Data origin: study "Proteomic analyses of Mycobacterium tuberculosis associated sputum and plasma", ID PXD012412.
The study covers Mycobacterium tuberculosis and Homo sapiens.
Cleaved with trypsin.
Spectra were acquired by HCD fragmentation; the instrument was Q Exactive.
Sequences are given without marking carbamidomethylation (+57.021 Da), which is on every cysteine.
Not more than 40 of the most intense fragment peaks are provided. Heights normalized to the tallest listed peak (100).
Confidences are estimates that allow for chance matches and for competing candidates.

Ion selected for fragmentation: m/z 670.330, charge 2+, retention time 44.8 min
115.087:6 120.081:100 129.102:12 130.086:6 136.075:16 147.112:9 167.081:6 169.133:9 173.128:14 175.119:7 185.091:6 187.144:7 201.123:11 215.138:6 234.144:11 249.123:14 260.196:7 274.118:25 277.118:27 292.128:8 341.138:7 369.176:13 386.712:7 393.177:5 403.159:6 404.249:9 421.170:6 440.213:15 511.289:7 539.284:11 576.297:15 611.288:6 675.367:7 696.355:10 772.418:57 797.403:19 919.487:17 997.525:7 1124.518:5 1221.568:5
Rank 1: GSFEFPVGDAVSK
Certainty: 0.99
Intensity explained: 70%
Cleavages seen: 8 of 12
Measured neutral mass: 1338.645 Da
Residues whose order the peaks leave open: G1-F3, G8-D9, A10-V11
Fragment ions:
115.087 6 unknown
120.081 100 Imm-F
129.102 12 y1-H2O
130.086 6 y1-NH3
136.075 16 unknown
147.112 9 y1
167.081 6 unknown
169.133 9 unknown
173.128 14 unknown
175.119 7 unknown
185.091 6 unknown
187.144 7 unknown
201.123 11 unknown
215.138 6 unknown
234.144 11 y2
249.123 14 int FE-CO
260.196 7 unknown
274.118 25 b3-H2O
277.118 27 int FE
292.128 8 b3
341.138 7 unknown
369.176 13 int PVGD
386.712 7 y8 2+
393.177 5 a4
403.159 6 b4-H2O
404.249 9 y4
421.170 6 b4
440.213 15 int PVGDA
511.289 7 unknown
539.284 11 int PVGDAV
576.297 15 y6
611.288 6 unknown
675.367 7 y7
696.355 10 unknown
772.418 57 y8
797.403 19 unknown
919.487 17 y9
997.525 7 unknown
1124.518 5 unknown
1221.568 5 unknown